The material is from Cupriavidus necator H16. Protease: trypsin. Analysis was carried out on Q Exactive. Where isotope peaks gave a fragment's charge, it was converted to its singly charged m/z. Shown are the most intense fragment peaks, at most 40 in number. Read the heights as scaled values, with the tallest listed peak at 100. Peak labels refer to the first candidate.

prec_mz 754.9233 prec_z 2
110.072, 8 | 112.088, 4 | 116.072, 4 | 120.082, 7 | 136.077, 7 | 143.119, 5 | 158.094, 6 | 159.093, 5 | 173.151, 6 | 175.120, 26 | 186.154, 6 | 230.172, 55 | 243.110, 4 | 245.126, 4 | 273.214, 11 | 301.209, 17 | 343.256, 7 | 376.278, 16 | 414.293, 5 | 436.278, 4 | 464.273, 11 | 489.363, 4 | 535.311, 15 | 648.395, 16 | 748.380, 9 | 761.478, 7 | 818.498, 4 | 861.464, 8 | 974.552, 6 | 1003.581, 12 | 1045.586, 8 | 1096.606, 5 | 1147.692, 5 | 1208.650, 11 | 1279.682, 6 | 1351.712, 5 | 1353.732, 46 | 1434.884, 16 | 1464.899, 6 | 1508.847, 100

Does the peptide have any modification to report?
Yes: a TMT 6/10/11-plex tag on the N-terminus.

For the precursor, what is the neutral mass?
(m/z − 1.00728) × 2 = 1507.832 Da.

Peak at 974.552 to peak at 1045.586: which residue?
The gap amounts to 71.034; the matching residue is alanine (A) at residue mass 71.037.

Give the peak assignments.
175.120: y1 +R, 748.380: y7, 861.464: y8 +I, 974.552: y9 +I, 1045.586: y10 +A, 1208.650: y11 +Y, 301.209: b1 +(+229.16)-A, 464.273: b2 +Y, 535.311: b3 +A, 648.395: b4 +I, 761.478: b5 +I, 818.498: b6 +G, 1003.581: b8 +QG, 158.094: y1-NH3, 245.126: y2-NH3, 273.214: a1, 436.278: a2, 1508.847: prec, 243.110: int GQG, 112.088: imm R-NH3, 136.077: imm Y, 230.172: tag ion

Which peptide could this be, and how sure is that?
(+229.16)-AYAIIGQGMISR
Chance of being right: 0.99